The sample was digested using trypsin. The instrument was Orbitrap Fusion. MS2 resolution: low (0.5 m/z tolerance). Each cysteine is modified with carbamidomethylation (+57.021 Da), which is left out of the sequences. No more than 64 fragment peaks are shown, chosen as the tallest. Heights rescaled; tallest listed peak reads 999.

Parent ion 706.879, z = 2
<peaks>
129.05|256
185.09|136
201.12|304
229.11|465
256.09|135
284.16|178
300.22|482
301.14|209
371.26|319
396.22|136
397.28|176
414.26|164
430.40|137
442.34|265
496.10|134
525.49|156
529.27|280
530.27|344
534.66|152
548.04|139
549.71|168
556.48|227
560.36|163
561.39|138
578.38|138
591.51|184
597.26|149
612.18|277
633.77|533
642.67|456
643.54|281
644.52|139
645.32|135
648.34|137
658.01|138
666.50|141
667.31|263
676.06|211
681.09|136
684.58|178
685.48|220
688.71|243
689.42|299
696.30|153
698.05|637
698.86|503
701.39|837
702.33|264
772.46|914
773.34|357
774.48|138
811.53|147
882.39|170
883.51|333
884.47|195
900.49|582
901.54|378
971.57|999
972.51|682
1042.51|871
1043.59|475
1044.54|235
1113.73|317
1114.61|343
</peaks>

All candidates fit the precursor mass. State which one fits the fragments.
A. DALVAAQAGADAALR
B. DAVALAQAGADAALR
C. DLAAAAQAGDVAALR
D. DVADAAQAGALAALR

C = DLAAAAQAGDVAALR. Matched b and y ions per candidate: 3 for A, 2 for B, 14 for C and 2 for D.

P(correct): 99%
Fragment assignments: 430.40 = y4, 529.27 = y5, 701.39 = y7, 772.46 = y8, 900.49 = y9, 971.57 = y10, 1042.51 = y11, 1113.73 = y12, 229.11 = b2, 300.22 = b3, 371.26 = b4, 442.34 = b5, 201.12 = a2, 414.26 = a5, 698.05 = parent-H2O^2+, 702.33 = y7 isotope, 773.34 = y8 isotope, 901.54 = y9 isotope, 972.51 = y10 isotope, 1043.59 = y11 isotope